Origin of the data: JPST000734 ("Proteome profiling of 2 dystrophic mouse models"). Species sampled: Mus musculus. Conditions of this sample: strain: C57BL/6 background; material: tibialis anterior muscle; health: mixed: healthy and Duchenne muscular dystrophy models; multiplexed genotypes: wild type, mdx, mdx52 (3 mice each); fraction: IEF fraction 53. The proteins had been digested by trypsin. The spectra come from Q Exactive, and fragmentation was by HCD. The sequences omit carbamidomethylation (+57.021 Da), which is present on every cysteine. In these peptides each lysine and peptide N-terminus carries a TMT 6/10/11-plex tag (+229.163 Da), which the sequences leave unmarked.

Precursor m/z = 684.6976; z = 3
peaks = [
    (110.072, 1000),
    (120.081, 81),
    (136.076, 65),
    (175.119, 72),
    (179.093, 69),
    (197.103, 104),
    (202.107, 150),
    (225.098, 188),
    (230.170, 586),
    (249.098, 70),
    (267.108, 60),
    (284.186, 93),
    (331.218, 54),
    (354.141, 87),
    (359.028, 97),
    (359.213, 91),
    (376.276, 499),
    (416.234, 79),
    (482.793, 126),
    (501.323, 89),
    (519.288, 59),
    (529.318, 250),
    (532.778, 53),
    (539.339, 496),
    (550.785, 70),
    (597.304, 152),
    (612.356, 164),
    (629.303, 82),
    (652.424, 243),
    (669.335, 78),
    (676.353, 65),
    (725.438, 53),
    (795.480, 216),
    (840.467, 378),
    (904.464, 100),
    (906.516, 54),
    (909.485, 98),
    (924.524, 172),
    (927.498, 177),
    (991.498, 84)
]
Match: EGLM[+15.9949]LDSHEE[+14.0157]LYK
Confidence in the match: 0.90
Matched intensity: 82%
Cleavages seen: 11 of 12
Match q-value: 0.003
Protein match: Cytoplasmic dynein 1 heavy chain 1 (Dync1h1, Q9JHU4)
Residues: 3038-3050
Organism: Mus musculus
Neutral mass: 2051.071 Da
Peaks accounted for:
| m/z | ion |
|---|---|
| 376.276 | y1 |
| 539.339 | y2 |
| 652.424 | y3 |
| 795.480 | y4 |
| 924.524 | y5 |
| 359.213 | b1 |
| 416.234 | b2 |
| 529.318 | b3 |
| 676.353 | b4 |
| 904.464 | b6 |
| 991.498 | b7 |
| 629.303 | b9²⁺ |
| 906.516 | y5-H2O |
| 612.356 | b4-CH4SO |
| 725.438 | b5-CH4SO |
| 840.467 | b6-CH4SO |
| 927.498 | b7-CH4SO |
| 331.218 | a1 |
| 501.323 | a3 |
| 197.103 | int SH-CO |
| 225.098 | int SH |
| 249.098 | int HE-H2O |
| 267.108 | int HE |
| 354.141 | int SHE |
| 110.072 | immonium H |
| 136.076 | immonium Y |
| 230.170 | intact tag |